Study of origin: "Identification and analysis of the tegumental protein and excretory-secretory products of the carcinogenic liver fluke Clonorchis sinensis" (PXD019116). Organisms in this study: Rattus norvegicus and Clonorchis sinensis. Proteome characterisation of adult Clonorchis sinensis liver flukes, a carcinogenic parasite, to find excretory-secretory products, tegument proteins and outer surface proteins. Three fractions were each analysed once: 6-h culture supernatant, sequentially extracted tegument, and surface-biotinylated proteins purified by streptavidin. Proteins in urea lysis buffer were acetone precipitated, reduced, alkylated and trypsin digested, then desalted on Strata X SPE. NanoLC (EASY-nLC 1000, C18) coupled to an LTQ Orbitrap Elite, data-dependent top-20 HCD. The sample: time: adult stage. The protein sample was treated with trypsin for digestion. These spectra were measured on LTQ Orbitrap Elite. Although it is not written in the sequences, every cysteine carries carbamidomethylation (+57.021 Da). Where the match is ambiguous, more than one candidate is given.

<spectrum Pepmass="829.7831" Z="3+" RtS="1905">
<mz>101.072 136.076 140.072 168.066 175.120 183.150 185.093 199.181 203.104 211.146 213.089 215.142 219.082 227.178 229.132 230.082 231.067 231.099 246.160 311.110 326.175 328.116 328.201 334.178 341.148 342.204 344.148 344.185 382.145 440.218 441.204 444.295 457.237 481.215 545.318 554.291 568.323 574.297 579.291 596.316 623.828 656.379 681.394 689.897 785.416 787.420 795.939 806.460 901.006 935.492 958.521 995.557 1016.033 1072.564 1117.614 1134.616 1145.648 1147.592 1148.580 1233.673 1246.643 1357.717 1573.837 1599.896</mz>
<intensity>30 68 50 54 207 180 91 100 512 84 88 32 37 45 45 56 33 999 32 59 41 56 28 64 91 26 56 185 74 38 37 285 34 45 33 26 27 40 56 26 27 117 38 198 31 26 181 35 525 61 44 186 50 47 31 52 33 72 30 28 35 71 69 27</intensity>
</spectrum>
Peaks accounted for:
101.072 imm Q
175.120 y1
183.150 int. PI-CO
199.181 int. LL-CO
203.104 a2
211.146 int. PI
213.089 b2-H2O
227.178 int. LL
229.132 y2-NH3
231.099 b2
246.160 y2
326.175 b3-H2O
328.116 int. DDP
328.201 y3-NH3
341.148 int. PDQ
342.204 int. LLD
344.148 int. LDD
344.185 b3
440.218 int. PDQV
444.295 y4
554.291 b5-H2O
596.316 int. PDQVR
656.379 y6
689.897 y12++
785.416 y7
787.420 y14-NH3++
795.939 y14++
901.006 y16++
958.521 y17++
995.557 y9
1016.033 y18++
1573.837 y14-NH3
Candidate peptides:
1. TELLDDPIPDQVRPIEPDVVAR (confidence 99%)
Modified residues: none
Chemical formula: C109H179N29O37
Error: +10.4 ppm
Matched intensity: 76%
Measured neutral mass: 2486.327 Da
Stretches of unproven order: T1-E2, P7-I8, P9-D10, Q11-R13, P14-I15, P17-D18